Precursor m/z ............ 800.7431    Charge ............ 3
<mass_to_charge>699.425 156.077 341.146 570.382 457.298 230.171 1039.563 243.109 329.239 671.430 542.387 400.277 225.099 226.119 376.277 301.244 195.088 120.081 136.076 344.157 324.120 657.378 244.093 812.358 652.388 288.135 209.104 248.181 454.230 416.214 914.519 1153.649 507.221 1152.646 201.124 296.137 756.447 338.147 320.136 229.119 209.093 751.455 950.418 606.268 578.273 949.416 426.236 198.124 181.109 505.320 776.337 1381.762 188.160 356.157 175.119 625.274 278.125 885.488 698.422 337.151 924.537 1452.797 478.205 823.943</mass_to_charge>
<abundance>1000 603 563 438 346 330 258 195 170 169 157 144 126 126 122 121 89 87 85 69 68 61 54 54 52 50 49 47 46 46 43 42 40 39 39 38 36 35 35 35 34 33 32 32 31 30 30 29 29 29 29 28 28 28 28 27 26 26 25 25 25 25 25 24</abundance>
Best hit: (tmt)-VAGLEPQDLVEAHGTFYTSH
Estimated confidence: 99%
Lower-ranked matches: none in contention
PTMs: a TMT 6/10/11-plex tag on the N-terminus
Molecular formula: C105[13C]4H163N26[15N]O34
Calculated mass: 2399.1960 Da
Mass error: +4.8 ppm
Share of listed intensity explained: 85%
From protein: NAD-dependent protein deacetylase sirtuin-2 (Sirt2, Q8VDQ8)
Protein's organism: Mus musculus
Specificity: one end was not made by the enzyme
Ion assignments:
imm(F)	120.081
imm(Y)	136.076
y1	156.077
internal AH-CO	181.109
internal HG	195.088
internal PQ-CO	198.124
internal DL-CO	201.124
internal AH	209.104
y2-H2O	225.099
internal PQ	226.119
internal DL	229.119
tag ion	230.171
y2	243.109
internal QD	244.093
internal HGT-H2O	278.125
internal HGT	296.137
a1	301.244
internal EAH-H2O	320.136
b1	329.239
internal EAH	338.147
internal PQD	341.146
y3	344.157
b2	400.277
internal PQDL	454.230
b3	457.298
y4	507.221
a4	542.387
b4	570.382
a5	671.430
b5	699.425
y7	812.358
b7	924.537
y8	949.416
y8 M+1	950.418
b8	1039.563
b9	1152.646
b9 M+1	1153.649

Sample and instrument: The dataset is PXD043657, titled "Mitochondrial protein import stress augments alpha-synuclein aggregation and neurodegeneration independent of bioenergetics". Sample species: Mus musculus. Triton X-100 insoluble spinal cord fraction, EasyPep trypsin/Lys-C digestion, TMT labelling, pooled, high-pH reversed-phase fractionation into 8 fractions, 135 min nanoLC gradient, Orbitrap Fusion Lumos, MS2 at 50k resolution. Recorded for this sample: material: spinal cord, Triton X-100 insoluble fraction; extract: 0.5% Triton X-100 insoluble fraction. Enzyme used for proteolysis: trypsin. What were the spectra measured on? Orbitrap Fusion Lumos.